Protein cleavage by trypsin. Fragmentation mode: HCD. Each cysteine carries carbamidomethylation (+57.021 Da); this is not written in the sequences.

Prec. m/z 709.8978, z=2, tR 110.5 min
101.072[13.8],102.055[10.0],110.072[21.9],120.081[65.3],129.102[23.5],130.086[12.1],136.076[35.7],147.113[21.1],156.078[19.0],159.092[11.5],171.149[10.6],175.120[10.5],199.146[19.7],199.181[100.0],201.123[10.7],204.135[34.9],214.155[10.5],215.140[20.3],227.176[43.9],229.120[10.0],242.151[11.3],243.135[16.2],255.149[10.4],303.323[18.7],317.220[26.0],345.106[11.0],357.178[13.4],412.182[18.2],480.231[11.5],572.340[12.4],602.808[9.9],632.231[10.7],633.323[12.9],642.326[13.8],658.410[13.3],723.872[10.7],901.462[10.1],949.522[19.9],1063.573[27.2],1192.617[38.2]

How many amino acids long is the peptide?
It has 12 residues.

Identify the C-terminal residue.
Lysine, symbol K.

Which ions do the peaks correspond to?
147.113,y1
204.135,y2
317.220,y3
658.410,y6
949.522,y8
1063.573,y9
1192.617,y10
227.176,b2
633.323,b5
129.102,y1-H2O
130.086,y1-NH3
199.181,a2
201.123,DL-CO internal
215.140,LE-CO internal
229.120,DL internal
243.135,LE internal
357.178,LEN internal
101.072,immonium Q
102.055,immonium E
136.076,immonium Y

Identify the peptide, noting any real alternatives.
LLENYQDLLLGK
Chance of being right: 99%
Could also be: none

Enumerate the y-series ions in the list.
y1, y2, y3, y6, y8, y9 and y10.

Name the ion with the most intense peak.
That's a2 at m/z 199.181, in other words the first 2 residues (LL), charge 1+, minus CO.